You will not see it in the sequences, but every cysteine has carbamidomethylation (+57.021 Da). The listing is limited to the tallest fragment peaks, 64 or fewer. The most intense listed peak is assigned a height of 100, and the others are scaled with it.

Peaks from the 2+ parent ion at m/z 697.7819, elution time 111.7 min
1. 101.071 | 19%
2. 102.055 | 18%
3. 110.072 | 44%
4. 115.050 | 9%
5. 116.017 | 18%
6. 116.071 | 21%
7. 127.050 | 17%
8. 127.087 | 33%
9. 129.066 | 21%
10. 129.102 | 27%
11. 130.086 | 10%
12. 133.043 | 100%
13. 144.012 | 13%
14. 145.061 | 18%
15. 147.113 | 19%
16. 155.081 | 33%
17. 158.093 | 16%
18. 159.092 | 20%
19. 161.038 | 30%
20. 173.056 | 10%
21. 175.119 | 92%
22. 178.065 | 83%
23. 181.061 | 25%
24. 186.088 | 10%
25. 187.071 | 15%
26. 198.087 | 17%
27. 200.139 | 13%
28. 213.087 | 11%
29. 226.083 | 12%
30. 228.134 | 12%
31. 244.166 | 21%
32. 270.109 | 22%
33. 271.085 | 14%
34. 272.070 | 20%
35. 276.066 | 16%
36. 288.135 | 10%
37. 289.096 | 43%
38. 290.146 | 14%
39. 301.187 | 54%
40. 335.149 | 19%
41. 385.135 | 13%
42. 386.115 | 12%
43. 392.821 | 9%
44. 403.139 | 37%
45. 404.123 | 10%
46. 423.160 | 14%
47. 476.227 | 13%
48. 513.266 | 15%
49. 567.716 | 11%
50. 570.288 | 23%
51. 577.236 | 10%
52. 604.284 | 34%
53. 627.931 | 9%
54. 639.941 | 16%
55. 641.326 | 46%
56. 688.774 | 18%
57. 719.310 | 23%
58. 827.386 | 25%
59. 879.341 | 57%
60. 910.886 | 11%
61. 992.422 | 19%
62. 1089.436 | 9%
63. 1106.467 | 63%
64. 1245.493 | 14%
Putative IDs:
  CQNICDQWDR (99%)
Calculated mass: 1393.5503 Da
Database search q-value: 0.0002
Protein match: Alpha-actinin, sarcomeric (Bma-atn-1, A0A4E9FQY1)
Precursor neutral mass: 1393.549 Da
Order not shown by the fragments: C1-Q2
Peak assignments:
imm(Q) 101.07
a(1) 133.04
y(1)-NH3 158.09
imm(W) 159.09
y(1) 175.12
int(NI-CO) 200.14
int(NI) 228.13
b(2)-H2O 271.09
b(2)-NH3 272.07
int(CD) 276.07
b(2) 289.10
y(2) 290.15
b(3)-NH3 386.12
b(3) 403.14
int(CDQ) 404.12
y(3) 476.23
y(4) 604.28
p-H2O²⁺ 688.77
y(5) 719.31
y(6) 879.34
y(7) 992.42
y(8)-NH3 1089.44
y(8) 1106.47

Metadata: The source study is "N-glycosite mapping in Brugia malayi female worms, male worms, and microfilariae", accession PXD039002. The origin of the sample is Brugia malayi. Recorded for this sample: material: whole worms; time: adult male; treatment: PNGase F deglycosylation in 18O water; extract: total tryptic peptides (no enrichment). Peptides were produced with trypsin as the protease. Acquired on Q Exactive.